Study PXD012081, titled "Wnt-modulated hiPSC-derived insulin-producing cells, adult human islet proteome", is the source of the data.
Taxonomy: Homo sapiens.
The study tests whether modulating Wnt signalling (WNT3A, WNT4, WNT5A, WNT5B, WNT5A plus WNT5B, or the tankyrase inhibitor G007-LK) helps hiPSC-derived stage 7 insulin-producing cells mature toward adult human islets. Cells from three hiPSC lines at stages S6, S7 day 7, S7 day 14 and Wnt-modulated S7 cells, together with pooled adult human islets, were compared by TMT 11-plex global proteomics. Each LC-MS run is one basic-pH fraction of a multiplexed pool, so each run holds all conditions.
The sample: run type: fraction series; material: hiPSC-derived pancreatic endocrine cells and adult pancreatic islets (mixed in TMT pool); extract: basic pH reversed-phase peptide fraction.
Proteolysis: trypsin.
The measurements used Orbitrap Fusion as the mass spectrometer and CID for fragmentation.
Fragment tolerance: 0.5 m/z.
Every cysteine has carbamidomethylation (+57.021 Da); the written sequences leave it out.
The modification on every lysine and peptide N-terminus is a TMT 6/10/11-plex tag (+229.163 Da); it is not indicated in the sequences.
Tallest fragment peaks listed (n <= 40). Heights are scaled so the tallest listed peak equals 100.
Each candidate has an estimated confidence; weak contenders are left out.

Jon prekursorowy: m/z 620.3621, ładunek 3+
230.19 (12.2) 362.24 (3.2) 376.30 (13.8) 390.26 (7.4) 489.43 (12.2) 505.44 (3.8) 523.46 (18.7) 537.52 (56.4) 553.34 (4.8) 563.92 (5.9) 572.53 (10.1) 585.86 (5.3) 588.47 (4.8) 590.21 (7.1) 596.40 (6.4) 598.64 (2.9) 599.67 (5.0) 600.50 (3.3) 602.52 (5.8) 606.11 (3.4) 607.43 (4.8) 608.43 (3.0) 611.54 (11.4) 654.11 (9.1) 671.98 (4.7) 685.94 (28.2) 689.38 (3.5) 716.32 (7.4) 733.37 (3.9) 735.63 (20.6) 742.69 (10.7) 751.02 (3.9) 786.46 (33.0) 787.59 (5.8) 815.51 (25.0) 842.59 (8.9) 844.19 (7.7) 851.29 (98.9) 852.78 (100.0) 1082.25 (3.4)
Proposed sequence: CYYKPAEIK (almost certain, 99%)
Modifications: only the fixed ones
Molecular formula: C78[13C]12H142N15[15N]3O21S
Calculated monoisotopic mass: 1858.0631 Da
Backbone bonds with an ion: 7 of 8
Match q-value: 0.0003
Measured neutral mass: 1858.064 Da
Stretches of unproven order: A6-E7
Fragment annotation:
376.30: y1
489.43: y2
689.38: y4
786.46: y5
572.53: y6^2
654.11: y7^2
735.63: y8^2
390.26: b1
553.34: b2
716.32: b3
537.52: b4^2
585.86: b5^2
685.94: b7^2
742.69: b8^2
733.37: b8-H2O^2
362.24: a1
787.59: y5 M+1